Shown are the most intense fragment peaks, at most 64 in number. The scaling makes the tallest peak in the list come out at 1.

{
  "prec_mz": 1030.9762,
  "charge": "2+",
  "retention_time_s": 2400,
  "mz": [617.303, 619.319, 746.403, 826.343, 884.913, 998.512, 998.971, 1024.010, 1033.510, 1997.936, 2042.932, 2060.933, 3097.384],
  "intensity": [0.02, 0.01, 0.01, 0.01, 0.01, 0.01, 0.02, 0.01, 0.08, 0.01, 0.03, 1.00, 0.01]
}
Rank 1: YEM(+15.99)TGNLFGDTAKPVC(+57.02)NK (prob. 0.60); other (prob. 0.40)
Matched peaks: prec 2060.93, y5 617.30, prec-CH4SO^2 998.97, y16^2 884.91

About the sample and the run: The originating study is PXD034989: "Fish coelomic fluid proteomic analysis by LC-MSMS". Peptides were generated by digestion with trypsin. Run on timsTOF Pro.